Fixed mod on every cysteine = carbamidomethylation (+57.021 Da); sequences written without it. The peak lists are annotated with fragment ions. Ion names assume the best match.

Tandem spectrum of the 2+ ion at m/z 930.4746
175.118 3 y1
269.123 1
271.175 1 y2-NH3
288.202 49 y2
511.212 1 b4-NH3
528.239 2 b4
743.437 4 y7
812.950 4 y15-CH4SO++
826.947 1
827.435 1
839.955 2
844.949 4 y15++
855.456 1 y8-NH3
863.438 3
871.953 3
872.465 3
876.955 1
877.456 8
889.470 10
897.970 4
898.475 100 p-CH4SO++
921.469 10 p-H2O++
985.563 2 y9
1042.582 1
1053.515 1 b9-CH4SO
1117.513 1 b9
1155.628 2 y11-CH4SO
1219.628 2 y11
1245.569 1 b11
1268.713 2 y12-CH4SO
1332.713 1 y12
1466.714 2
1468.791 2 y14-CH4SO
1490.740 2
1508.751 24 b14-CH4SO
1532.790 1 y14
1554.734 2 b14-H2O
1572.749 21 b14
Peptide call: [+42.0106]-ERAEISM[+15.9949]LEGAVLDIR, probability 0.85 / anything else, probability 0.15
PTMs: acetylation on the N-terminus and oxidation on M7 | Precursor mass error: -6.0 ppm | Share of listed intensity explained: 85% | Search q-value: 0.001 | Observed mass: 1858.935 Da | Order not shown by the fragments: A3-E4, S6-M7, L8-E9, G10-A11, V12-D14

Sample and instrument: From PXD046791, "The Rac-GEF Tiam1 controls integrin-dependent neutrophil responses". The sample material stems from Mus musculus. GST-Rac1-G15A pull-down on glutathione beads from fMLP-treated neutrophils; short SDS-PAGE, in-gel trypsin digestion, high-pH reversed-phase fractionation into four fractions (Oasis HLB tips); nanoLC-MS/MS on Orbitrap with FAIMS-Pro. The sample: material: neutrophils; treatment: fMLP; bait GST-Rac1-G15A; extract: GST-Rac1-G15A pull-down, high-pH reversed-phase fractions. The proteins had been digested by trypsin. Instrument: Orbitrap Fusion Lumos (fragmentation by HCD).